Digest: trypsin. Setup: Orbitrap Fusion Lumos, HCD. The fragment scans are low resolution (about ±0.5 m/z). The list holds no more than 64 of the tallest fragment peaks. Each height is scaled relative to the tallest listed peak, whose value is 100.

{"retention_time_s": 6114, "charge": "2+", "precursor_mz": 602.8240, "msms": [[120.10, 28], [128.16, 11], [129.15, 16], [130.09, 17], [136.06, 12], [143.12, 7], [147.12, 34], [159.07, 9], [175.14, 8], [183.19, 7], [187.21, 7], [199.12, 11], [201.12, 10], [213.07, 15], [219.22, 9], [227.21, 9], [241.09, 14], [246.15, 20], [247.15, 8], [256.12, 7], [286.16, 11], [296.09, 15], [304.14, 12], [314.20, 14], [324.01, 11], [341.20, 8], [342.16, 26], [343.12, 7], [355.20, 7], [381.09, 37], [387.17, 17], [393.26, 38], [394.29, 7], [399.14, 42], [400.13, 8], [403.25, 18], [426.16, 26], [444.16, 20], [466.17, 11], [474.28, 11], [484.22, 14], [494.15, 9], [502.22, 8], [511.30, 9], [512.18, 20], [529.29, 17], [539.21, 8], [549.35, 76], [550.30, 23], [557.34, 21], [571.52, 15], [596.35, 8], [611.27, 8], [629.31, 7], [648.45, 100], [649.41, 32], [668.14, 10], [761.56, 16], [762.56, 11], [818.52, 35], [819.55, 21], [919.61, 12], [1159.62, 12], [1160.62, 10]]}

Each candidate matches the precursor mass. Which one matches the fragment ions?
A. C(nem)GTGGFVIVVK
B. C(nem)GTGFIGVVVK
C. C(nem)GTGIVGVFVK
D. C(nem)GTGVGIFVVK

Choose C, C(nem)GTGIVGVFVK.

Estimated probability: 0.99
Annotation:
F immonium 120.10
y1-H2O 129.15
y1-NH3 130.09
y1 147.12
a1 201.12
y2 246.15
b2 286.16
y7++ 381.09
b3 387.17
y3 393.26
y3 isotope 394.29
b4-H2O 426.16
b4 444.16
y4-H2O 474.28
a5 529.29
b5-H2O 539.21
y5 549.35
y5 isotope 550.30
b5 557.34
y6 648.45
y6 isotope 649.41
y7 761.56
y8 818.52
y8 isotope 819.55
y9 919.61